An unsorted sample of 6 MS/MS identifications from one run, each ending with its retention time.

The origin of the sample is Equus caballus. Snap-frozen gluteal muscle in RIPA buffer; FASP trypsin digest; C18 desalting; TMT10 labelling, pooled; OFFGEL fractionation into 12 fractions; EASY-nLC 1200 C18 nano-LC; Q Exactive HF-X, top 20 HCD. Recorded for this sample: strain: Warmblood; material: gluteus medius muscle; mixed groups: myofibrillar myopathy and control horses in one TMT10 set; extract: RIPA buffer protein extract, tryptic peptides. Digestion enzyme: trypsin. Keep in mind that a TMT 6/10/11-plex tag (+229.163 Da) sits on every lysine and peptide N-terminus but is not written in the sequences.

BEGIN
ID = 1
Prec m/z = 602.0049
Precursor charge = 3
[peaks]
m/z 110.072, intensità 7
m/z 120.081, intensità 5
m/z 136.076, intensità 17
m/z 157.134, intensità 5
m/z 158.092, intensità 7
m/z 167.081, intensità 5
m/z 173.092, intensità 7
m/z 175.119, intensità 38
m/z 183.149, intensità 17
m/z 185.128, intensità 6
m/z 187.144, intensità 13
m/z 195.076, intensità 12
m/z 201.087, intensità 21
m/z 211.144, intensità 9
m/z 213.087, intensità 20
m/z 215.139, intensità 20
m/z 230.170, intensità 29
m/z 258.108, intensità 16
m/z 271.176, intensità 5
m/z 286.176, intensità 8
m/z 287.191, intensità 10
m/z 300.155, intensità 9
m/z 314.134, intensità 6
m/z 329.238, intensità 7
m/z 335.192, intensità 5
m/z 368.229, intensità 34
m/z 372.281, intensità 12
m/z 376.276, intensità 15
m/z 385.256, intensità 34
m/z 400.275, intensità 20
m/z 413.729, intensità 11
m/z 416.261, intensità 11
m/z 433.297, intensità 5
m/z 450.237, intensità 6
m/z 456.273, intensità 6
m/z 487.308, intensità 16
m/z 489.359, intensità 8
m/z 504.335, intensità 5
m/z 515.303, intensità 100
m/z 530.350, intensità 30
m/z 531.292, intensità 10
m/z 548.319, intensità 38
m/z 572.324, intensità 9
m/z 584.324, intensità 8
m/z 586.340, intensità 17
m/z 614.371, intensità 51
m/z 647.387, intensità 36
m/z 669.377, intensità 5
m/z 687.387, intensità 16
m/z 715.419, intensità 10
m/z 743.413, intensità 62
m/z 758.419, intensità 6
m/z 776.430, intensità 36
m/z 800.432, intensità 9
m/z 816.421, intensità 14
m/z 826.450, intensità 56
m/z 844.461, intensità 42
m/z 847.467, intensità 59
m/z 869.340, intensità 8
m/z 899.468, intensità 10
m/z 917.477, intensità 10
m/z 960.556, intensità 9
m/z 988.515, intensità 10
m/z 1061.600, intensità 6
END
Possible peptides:
* GIDVETIAEVYPIR 0.99
Identified fragments: 136.076 [imm Y], 157.134 [internal-IA-CO], 158.092 [y1-NH3+], 173.092 [internal-AE-CO], 175.119 [y1+], 183.149 [internal-PI-CO], 185.128 [internal-IA], 187.144 [internal-TI-CO], 201.087 [internal-AE], 211.144 [internal-PI], 215.139 [internal-TI], 230.170 [intact tag], 271.176 [y2-NH3+], 286.176 [internal-TIA], 287.191 [b1+], 300.155 [internal-AEV], 368.229 [y3-NH3+], 372.281 [a2+], 385.256 [y3+], 400.275 [b2+], 487.308 [a3+], 515.303 [b3+], 531.292 [y4-NH3+], 548.319 [y4+], 614.371 [b4+], 647.387 [y5+], 715.419 [a5+], 743.413 [b5+], 758.419 [y6-H2O+], 776.430 [y6+], 826.450 [b6-H2O+], 844.461 [b6+], 847.467 [y7+], 960.556 [y8+], 1061.600 [y9+]
tR = 83.7 min

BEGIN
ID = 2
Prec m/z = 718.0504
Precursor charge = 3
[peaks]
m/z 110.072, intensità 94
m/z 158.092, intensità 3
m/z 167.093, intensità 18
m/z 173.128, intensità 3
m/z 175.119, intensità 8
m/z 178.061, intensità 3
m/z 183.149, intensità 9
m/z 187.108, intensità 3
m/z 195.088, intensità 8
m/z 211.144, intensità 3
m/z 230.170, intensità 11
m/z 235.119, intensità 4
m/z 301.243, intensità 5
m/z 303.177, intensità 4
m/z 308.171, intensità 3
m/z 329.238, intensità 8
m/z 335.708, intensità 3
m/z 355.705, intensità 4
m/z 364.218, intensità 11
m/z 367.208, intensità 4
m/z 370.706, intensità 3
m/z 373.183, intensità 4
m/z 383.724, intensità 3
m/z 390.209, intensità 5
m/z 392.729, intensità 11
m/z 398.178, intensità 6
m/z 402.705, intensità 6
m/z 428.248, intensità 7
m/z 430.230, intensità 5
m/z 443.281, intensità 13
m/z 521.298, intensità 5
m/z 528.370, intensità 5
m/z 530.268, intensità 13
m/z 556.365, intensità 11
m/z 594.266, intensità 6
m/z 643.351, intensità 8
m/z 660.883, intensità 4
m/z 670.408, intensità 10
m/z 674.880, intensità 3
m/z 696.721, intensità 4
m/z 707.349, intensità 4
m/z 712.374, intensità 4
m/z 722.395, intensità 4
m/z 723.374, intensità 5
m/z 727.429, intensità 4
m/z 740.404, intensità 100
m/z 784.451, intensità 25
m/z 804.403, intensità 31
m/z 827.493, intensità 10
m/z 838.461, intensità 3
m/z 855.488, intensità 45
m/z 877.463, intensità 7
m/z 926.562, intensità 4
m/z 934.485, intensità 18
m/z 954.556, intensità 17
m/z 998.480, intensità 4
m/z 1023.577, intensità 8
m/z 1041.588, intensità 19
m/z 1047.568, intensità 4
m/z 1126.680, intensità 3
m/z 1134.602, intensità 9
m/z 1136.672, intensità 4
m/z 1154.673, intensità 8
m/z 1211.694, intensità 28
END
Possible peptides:
* VNINGGAVSLGHPIGM(ox)SGAR 0.99
Identified fragments: 110.072 [imm H], 158.092 [y1-NH3+], 167.093 [internal-GH-CO], 175.119 [y1+], 183.149 [internal-PI-CO], 187.108 [internal-VS], 195.088 [internal-GH], 211.144 [internal-PI], 230.170 [intact tag], 235.119 [internal-HP], 301.243 [a1+], 303.177 [y3+], 308.171 [internal-LGH], 329.238 [b1+], 370.706 [y8-CH4SO++], 373.183 [y4-NH3+], 390.209 [y4+], 402.705 [y8++], 443.281 [b2+], 528.370 [a3+], 530.268 [y6-CH4SO+], 556.365 [b3+], 594.266 [y6+], 643.351 [y7-CH4SO+], 670.408 [b4+], 674.880 [b12++], 696.721 [precursor-CH4SO+++], 707.349 [y7+], 712.374 [precursor-NH3+++], 727.429 [b5+], 740.404 [y8-CH4SO+], 784.451 [b6+], 804.403 [y8+], 827.493 [a7+], 838.461 [b7-NH3+], 855.488 [b7+], 877.463 [y9-CH4SO+], 926.562 [a8+], 934.485 [y10-CH4SO+], 954.556 [b8+], 998.480 [y10+], 1023.577 [b9-H2O+], 1041.588 [b9+], 1047.568 [y11-CH4SO+], 1126.680 [a10+], 1134.602 [y12-CH4SO+], 1136.672 [b10-H2O+], 1154.673 [b10+], 1211.694 [b11+]
tR = 53.9 min

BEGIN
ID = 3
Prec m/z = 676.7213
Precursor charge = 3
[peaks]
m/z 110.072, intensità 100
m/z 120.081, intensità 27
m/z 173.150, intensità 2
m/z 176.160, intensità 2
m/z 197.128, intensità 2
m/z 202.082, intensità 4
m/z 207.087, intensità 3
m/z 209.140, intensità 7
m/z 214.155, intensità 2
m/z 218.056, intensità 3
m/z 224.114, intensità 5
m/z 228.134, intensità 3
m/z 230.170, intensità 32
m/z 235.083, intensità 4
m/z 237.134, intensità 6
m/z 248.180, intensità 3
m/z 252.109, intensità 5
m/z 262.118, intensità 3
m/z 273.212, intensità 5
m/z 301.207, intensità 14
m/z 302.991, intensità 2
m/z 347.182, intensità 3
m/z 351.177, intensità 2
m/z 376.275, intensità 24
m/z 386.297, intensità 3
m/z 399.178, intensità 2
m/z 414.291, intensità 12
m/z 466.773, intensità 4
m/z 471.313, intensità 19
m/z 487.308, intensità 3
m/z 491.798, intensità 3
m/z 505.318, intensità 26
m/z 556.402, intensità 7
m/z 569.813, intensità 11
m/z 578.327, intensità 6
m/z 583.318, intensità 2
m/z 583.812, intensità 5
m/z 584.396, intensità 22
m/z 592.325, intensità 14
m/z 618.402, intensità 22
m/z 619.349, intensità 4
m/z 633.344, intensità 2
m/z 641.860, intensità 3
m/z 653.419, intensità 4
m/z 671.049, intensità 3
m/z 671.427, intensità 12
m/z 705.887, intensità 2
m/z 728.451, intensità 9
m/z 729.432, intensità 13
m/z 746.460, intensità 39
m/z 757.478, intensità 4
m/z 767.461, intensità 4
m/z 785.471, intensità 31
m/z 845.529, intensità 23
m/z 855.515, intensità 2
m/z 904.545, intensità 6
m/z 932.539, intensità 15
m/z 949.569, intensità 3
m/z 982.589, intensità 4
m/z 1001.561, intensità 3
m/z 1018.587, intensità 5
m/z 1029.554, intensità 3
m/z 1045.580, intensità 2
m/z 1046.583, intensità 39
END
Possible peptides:
* AIGISNFNHVQIEK 0.99
Identified fragments: 110.072 [imm H], 120.081 [imm F], 202.082 [internal-SN], 209.140 [internal-HV-CO], 224.114 [internal-NH-CO], 228.134 [internal-VQ], 230.170 [intact tag], 237.134 [internal-HV], 252.109 [internal-NH], 262.118 [internal-NF], 273.212 [a1+], 301.207 [b1+], 351.177 [internal-NHV], 376.275 [y1+], 386.297 [a2+], 399.178 [internal-FNH], 414.291 [b2+], 471.313 [b3+], 487.308 [y2-H2O+], 491.798 [y6++], 505.318 [y2+], 556.402 [a4+], 583.318 [b9-H2O++], 583.812 [b9-NH3++], 584.396 [b4+], 592.325 [b9++], 618.402 [y3+], 633.344 [b10-NH3++], 641.860 [b10++], 653.419 [b5-H2O+], 671.049 [precursor-NH3+++], 671.427 [b5+], 705.887 [b11++], 728.451 [y4-H2O+], 729.432 [y4-NH3+], 746.460 [y4+], 757.478 [a6+], 767.461 [b6-H2O+], 785.471 [b6+], 845.529 [y5+], 904.545 [a7+], 932.539 [b7+], 982.589 [y6+], 1018.587 [a8+], 1029.554 [b8-NH3+], 1046.583 [b8+]
tR = 63.2 min

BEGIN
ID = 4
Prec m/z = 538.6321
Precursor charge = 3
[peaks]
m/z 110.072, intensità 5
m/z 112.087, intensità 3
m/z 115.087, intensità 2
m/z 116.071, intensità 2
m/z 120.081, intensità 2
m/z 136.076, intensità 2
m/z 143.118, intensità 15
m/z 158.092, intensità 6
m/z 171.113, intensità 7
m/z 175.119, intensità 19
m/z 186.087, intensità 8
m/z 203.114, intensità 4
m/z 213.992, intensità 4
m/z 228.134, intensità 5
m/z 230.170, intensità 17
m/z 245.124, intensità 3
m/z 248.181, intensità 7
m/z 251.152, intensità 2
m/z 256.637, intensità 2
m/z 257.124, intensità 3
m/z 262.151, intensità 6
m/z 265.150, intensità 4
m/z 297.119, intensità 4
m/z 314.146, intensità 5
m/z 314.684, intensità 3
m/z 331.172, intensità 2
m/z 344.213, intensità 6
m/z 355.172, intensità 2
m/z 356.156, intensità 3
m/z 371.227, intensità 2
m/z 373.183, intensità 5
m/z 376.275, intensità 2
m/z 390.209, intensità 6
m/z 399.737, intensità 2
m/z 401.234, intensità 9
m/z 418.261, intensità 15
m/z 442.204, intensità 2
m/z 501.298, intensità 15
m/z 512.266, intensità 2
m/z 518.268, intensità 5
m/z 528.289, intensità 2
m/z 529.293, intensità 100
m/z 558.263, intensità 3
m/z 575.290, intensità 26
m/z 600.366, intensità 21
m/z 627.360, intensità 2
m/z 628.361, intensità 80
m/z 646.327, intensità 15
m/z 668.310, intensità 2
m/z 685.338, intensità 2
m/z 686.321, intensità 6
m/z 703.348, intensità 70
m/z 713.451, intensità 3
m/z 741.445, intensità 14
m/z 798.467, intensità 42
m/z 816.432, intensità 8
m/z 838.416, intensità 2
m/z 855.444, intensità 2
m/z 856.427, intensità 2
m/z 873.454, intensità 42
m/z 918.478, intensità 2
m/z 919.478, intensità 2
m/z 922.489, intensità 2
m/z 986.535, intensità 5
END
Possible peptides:
* NGQVIGIGAGQQSR 0.99
Identified fragments: 112.087 [imm R-NH3], 143.118 [internal-IG-CO], 158.092 [y1-NH3+], 171.113 [internal-IG], 175.119 [y1+], 186.087 [internal-GQ], 228.134 [internal-QV], 230.170 [intact tag], 245.124 [y2-NH3+], 257.124 [internal-QQ], 262.151 [y2+], 314.146 [internal-GQQ], 344.213 [b1+], 373.183 [y3-NH3+], 390.209 [y3+], 401.234 [b2+], 501.298 [a3+], 512.266 [b3-NH3+], 518.268 [y4+], 529.293 [b3+], 558.263 [y5-NH3+], 575.290 [y5+], 600.366 [a4+], 628.361 [b4+], 646.327 [y6+], 685.338 [y7-H2O+], 686.321 [y7-NH3+], 703.348 [y7+], 713.451 [a5+], 741.445 [b5+], 798.467 [b6+], 816.432 [y8+], 855.444 [y9-H2O+], 856.427 [y9-NH3+], 873.454 [y9+], 986.535 [y10+]
tR = 43.4 min

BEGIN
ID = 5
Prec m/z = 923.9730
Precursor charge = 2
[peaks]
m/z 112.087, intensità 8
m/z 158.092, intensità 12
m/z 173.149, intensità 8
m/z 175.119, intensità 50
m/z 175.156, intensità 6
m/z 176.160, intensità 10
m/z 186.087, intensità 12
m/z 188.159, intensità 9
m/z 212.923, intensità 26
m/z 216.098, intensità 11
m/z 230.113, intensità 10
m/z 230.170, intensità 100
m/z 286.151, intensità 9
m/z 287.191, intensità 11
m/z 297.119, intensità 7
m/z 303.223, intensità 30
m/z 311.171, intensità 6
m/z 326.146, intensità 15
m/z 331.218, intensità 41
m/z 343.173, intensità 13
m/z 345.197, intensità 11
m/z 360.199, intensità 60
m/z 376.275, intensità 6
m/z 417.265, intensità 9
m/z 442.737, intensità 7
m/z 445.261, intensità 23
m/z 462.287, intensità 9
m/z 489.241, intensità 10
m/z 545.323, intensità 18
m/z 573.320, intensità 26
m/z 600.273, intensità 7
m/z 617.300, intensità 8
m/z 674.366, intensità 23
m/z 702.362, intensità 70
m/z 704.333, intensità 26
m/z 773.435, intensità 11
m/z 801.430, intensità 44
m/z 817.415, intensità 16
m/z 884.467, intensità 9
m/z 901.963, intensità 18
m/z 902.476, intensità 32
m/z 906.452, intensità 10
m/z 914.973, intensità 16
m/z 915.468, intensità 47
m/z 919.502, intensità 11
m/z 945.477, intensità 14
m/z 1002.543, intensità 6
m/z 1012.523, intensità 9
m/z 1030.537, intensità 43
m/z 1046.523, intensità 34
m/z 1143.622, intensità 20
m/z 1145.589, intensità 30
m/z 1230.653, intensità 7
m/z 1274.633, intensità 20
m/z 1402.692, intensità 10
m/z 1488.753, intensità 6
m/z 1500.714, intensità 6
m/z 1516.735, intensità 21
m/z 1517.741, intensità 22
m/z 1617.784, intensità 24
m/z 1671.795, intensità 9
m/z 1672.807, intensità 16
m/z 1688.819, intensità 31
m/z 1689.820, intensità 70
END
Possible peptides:
* TNQEVTQISQEGQR 0.99
Identified fragments: 112.087 [imm R-NH3], 158.092 [y1-NH3+], 175.119 [y1+], 186.087 [internal-GQ], 216.098 [internal-SQ], 230.113 [internal-TQ], 230.170 [intact tag], 286.151 [y2-NH3+], 303.223 [a1+], 331.218 [b1+], 343.173 [y3-NH3+], 360.199 [y3+], 417.265 [a2+], 445.261 [b2+], 489.241 [y4+], 545.323 [a3+], 573.320 [b3+], 600.273 [y5-NH3+], 617.300 [y5+], 674.366 [a4+], 702.362 [b4+], 704.333 [y6+], 773.435 [a5+], 801.430 [b5+], 817.415 [y7+], 884.467 [b6-H2O+], 902.476 [b6+], 914.973 [precursor-H2O++], 915.468 [precursor-NH3++], 945.477 [y8+], 1002.543 [a7+], 1012.523 [b7-H2O+], 1030.537 [b7+], 1046.523 [y9+], 1143.622 [b8+], 1145.589 [y10+], 1230.653 [b9+], 1274.633 [y11+], 1402.692 [y12+], 1516.735 [y13+], 1517.741 [y13+ isotope]
tR = 41.8 min

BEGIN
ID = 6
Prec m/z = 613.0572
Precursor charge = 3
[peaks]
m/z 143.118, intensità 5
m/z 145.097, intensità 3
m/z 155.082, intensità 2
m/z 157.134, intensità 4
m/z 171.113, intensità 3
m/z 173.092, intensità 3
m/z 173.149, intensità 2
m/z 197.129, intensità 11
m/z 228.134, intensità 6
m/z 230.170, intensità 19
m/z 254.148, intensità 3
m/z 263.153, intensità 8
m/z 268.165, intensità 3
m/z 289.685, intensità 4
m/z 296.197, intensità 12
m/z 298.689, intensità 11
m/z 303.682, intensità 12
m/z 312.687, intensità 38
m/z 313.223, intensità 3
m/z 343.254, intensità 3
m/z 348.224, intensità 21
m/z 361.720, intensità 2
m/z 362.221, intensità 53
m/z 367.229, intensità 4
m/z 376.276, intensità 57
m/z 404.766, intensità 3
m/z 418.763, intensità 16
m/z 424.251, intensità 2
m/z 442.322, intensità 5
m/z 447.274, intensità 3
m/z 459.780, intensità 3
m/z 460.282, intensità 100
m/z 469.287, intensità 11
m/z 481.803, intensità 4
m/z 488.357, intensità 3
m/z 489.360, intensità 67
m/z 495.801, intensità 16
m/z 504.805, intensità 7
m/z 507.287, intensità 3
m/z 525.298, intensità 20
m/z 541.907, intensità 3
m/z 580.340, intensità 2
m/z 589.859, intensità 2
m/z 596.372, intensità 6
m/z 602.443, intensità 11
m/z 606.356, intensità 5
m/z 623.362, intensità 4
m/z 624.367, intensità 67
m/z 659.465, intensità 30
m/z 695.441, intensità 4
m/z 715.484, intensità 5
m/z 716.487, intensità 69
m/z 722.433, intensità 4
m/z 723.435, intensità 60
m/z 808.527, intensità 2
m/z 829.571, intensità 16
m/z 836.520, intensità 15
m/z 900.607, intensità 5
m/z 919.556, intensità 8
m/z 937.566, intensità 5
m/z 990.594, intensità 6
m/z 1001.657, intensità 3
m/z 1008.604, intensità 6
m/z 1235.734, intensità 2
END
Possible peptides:
* HGTVVLTALGGILK 0.99
Identified fragments: 143.118 [internal-LG-CO], 145.097 [internal-TA-CO], 155.082 [internal-TA-H2O], 171.113 [internal-LG], 173.092 [internal-TA], 228.134 [internal-LGG], 230.170 [intact tag], 254.148 [b3-H2O++], 263.153 [b3++], 303.682 [b4-H2O++], 312.687 [b4++], 362.221 [b5++], 367.229 [b1+], 376.276 [y1+], 418.763 [b6++], 424.251 [b2+], 460.282 [b7-H2O++], 469.287 [b7++], 489.360 [y2+], 495.801 [b8-H2O++], 504.805 [b8++], 507.287 [b3-H2O+], 525.298 [b3+], 589.859 [b10++], 596.372 [a4+], 602.443 [y3+], 606.356 [b4-H2O+], 624.367 [b4+], 659.465 [y4+], 695.441 [a5+], 716.487 [y5+], 723.435 [b5+], 808.527 [a6+], 829.571 [y6+], 836.520 [b6+], 900.607 [y7+], 919.556 [b7-H2O+], 937.566 [b7+], 990.594 [b8-H2O+], 1001.657 [y8+], 1008.604 [b8+], 1235.734 [b11+]
tR = 77.8 min